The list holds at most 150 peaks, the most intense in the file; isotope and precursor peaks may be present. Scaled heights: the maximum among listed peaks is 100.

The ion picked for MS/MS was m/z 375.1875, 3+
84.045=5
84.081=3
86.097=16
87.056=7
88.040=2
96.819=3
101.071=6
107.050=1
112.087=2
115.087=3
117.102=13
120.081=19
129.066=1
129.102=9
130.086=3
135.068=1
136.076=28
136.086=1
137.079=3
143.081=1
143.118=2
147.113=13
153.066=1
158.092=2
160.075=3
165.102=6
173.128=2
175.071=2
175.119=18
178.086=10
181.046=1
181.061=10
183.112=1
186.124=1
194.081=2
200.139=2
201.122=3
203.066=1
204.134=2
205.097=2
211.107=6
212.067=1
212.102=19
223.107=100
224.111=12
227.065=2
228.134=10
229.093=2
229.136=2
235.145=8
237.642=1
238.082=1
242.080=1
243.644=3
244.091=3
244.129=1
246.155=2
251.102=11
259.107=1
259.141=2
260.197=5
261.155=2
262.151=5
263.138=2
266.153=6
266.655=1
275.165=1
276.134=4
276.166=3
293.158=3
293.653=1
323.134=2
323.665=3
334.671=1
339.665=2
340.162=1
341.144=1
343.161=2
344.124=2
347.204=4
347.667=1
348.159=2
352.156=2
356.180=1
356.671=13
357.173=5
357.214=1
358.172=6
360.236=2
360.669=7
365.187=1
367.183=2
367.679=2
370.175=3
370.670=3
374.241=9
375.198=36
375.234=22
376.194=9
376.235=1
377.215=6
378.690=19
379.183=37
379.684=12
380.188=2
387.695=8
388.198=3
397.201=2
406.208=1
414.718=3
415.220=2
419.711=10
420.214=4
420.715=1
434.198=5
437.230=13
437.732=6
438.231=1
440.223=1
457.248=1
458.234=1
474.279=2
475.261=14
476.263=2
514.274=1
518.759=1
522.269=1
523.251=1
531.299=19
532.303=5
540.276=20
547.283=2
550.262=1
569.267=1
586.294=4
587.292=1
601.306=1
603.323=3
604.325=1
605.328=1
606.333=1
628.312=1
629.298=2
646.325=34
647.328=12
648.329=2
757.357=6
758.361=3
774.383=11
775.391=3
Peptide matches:
#1 SYVQDGNK(+57.02)R [probable, 90%]
Mods: carbamidomethylation on K8
Cleavages seen: 8 of 8
Precursor neutral mass: 1122.541 Da
Order taken from the database: none
Peaks accounted for:
175.119 → y1
360.236 → y2
474.279 → y3
237.642 → y3^2
531.299 → y4
266.153 → y4^2
646.325 → y5
323.665 → y5^2
774.383 → y6
387.695 → y6^2
437.230 → y7^2
518.759 → y8^2
251.102 → b2
158.092 → y1-NH3
457.248 → y3-NH3
514.274 → y4-NH3
628.312 → y5-H2O
629.298 → y5-NH3
757.357 → y6-NH3
378.690 → y6-H2O^2
379.183 → y6-NH3^2
223.107 → a2
200.139 → internal-VQ-CO
228.134 → internal-VQ
235.145 → internal-YV-CO
244.091 → internal-QD
263.138 → internal-YV
343.161 → internal-VQD
84.045 → Imm-Q-NH3
87.056 → Imm-N
88.040 → Imm-D
101.071 → Imm-Q
112.087 → Imm-R-NH3
136.076 → Imm-Y
137.079 → Imm-Y M+1
224.111 → a2 M+1
229.136 → internal-VQ M+1
266.655 → y4^2 M+1
379.684 → y6-NH3^2 M+1
380.188 → y6-NH3^2 M+2
388.198 → y6^2 M+1
437.732 → y7^2 M+1
438.231 → y7^2 M+2
532.303 → y4 M+1
647.328 → y5 M+1
648.329 → y5 M+2
758.361 → y6-NH3 M+1
775.391 → y6 M+1

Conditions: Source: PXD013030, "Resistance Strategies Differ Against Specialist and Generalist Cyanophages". The sample: organism: Synechococcus; treatment: cyanophage infection. Enzyme: trypsin. Data were collected with HCD fragmentation on Q Exactive.